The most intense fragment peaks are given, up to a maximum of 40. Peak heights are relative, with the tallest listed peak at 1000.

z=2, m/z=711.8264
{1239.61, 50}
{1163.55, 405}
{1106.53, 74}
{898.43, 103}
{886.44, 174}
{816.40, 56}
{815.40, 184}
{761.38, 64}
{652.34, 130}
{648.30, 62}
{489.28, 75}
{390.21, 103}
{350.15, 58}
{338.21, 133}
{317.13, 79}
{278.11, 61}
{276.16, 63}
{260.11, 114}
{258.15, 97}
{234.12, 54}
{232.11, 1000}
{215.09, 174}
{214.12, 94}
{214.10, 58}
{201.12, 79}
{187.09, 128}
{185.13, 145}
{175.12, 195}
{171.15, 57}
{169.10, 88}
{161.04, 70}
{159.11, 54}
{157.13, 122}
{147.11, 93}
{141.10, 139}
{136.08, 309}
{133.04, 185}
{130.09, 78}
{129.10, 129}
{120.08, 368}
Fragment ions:
175.12 → y1
390.21 → y4
489.28 → y5
652.34 → y6
815.40 → y7
886.44 → y8
1106.53 → y10
1163.55 → y11
260.11 → b2
317.13 → b3
133.04 → a1
232.11 → a2
214.12 → int VGG
278.11 → int GGY
136.08 → imm(Y)
Peptide call: C[+57.0215]VGGYAYYVGSAR (99%)
Mods: carbamidomethylation on C1; Molecular formula: C63H91N17O19S; Monoisotopic mass: 1421.6398 Da; Bond coverage: 8 of 12; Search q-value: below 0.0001; Protein match: Uncharacterized protein (PMI0756, B4EVA9); Protein positions: 127-139; Taxon: Proteus mirabilis; Residues whose order the peaks leave open: C1-V2, G4-Y5, G10-A12

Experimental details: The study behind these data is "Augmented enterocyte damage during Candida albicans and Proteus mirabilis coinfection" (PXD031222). Organisms in this study: Candida albicans and Proteus mirabilis HI4320. Conditions of this sample: strain: HI4320; medium: KBM cell culture medium; treatment: none (unconditioned medium); time: 5 h. The peptides result from digestion with trypsin. What were the spectra measured on? Q Exactive HF.